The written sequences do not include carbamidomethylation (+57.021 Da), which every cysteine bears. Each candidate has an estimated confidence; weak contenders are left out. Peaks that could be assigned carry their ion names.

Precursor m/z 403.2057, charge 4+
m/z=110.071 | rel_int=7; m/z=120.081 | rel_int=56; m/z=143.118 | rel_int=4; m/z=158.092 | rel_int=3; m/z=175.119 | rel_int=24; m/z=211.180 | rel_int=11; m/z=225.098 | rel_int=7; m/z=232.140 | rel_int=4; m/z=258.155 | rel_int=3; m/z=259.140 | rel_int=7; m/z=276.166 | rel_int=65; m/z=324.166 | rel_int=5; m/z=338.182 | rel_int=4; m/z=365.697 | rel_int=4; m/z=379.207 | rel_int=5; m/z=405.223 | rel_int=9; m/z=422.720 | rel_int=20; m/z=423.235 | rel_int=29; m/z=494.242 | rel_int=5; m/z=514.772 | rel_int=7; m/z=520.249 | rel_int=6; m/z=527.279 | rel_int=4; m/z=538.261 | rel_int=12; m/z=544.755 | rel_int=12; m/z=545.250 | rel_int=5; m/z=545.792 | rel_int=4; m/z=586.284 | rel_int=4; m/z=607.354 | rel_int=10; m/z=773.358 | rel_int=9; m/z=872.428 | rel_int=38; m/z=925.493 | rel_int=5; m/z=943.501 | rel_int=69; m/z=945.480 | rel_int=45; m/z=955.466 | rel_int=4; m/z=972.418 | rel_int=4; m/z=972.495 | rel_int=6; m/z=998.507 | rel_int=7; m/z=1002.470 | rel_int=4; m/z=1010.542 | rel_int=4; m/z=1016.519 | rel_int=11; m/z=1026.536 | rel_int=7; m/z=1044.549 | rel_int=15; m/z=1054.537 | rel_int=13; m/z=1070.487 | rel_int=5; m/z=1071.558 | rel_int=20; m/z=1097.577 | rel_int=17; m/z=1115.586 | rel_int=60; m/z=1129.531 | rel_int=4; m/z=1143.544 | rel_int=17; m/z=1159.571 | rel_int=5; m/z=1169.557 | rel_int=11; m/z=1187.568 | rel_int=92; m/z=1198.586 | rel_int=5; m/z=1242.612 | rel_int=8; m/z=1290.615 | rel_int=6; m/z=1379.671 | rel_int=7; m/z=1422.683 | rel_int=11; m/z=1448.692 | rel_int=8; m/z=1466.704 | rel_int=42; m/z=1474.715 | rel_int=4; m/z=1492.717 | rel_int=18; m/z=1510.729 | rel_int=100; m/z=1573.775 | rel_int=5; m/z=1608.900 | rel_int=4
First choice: unknown

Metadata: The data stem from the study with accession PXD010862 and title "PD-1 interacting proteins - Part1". Sample from Mus musculus. The sample: material: CD4+ effector T cells; extract: Strep-Tactin affinity purification of PD-1 complexes. The protein sample was treated with trypsin for digestion. Tandem mass spectra were obtained on Orbitrap Fusion Lumos. Multiply charged fragments may be listed at their singly charged m/z, since the data were charge-deconvoluted.